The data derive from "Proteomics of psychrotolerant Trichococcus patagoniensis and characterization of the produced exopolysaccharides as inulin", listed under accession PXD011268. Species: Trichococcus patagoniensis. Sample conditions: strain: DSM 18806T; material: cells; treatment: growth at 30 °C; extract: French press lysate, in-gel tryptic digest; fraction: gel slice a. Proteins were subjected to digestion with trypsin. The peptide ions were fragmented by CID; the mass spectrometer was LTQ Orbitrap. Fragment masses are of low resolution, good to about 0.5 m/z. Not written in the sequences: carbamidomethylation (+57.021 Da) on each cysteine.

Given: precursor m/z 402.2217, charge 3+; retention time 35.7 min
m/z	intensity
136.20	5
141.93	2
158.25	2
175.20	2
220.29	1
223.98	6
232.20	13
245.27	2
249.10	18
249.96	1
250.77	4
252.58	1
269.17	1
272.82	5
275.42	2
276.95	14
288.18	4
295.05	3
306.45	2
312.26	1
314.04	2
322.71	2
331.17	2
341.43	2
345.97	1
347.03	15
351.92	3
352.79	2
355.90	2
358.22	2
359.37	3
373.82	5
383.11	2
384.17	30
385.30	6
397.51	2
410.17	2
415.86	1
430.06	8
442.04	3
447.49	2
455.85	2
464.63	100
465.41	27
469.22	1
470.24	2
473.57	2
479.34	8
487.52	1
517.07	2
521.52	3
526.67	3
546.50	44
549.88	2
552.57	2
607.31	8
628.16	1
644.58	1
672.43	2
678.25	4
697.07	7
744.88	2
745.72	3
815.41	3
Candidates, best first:
1. LYLHAFLDGR | likely
2. IYLHAFLDGR | long shot
Observed mass: 1203.643 Da
Fragment assignments (best match): y8²⁺ 464.63; y9²⁺ 546.50; a2 249.10; y3 347.03; b2 276.95; y2 232.20; y5 607.31; Imm-Y 136.20; y6 678.25; y7 815.41